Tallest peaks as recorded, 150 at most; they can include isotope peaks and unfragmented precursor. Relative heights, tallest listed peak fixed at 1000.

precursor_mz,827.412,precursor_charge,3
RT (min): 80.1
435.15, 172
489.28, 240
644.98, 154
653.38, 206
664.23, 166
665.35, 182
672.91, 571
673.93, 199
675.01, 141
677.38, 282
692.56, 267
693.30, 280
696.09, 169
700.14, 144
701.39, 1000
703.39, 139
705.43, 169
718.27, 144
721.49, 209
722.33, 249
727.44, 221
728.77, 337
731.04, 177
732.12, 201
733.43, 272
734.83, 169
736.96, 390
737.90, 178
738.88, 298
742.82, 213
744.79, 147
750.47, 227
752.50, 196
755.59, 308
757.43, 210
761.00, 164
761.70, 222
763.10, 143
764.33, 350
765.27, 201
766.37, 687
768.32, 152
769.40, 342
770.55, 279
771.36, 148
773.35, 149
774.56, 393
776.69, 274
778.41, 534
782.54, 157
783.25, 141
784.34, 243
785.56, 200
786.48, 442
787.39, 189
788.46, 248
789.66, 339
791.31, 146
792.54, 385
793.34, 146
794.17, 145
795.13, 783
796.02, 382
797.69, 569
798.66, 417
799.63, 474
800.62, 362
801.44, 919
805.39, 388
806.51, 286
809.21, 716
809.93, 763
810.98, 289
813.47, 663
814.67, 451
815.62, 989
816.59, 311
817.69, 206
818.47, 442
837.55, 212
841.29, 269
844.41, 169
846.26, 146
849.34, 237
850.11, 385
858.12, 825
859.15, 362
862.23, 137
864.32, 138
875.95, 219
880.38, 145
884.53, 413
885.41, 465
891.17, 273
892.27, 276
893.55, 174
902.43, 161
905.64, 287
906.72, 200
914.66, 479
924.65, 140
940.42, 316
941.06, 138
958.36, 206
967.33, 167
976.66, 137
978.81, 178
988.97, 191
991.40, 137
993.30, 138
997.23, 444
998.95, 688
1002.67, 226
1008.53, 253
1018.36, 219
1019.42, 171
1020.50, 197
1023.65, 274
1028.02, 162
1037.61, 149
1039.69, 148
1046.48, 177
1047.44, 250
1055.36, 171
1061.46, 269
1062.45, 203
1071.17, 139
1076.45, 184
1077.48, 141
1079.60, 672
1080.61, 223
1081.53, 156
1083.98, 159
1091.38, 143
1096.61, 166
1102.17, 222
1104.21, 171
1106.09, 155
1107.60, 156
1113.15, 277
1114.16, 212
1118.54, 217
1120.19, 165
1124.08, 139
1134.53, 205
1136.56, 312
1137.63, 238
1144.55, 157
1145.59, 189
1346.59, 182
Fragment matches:
| m/z | ion |
|---|---|
| 435.15 | y3 +LM(ox)R |
| 677.38 | y5 +EL |
| 764.33 | y6 +S |
| 1134.53 | y10 |
| 672.91 | y12++ +PL |
| 701.39 | y13++ +G |
| 736.96 | y14++ +A |
| 858.12 | y16++ +NQ |
| 914.66 | y17++ +L |
| 653.38 | b5 |
| 766.37 | b6 +L |
| 880.38 | b7 +N |
| 1008.53 | b8 +Q |
| 1079.60 | b9 +A |
| 1136.56 | b10 +G |
| 1346.59 | b12 +PL |
| 795.13 | b15++ +GNA |
| 902.43 | b17++ +QS |
| 1023.65 | b19++ +EL |
| 765.27 | y6 13C |
| 1080.61 | b9 13C |
| 1137.63 | b10 13C |
Call: FYNDLLNQAGPLGNAQSELLM(ox)R
How sure: 0.90
Modified residues: oxidation on M21 | Calculated mass: 2479.2166 Da | Intensity explained: 21% | Backbone bonds with an ion: 11 of 21 | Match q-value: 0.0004 | Neutral mass: 2479.214 Da

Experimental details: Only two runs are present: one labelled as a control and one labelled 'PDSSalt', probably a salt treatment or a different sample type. The sample was digested using trypsin. Ion dissociation was performed by CID. MS2 resolution: low (0.5 m/z tolerance).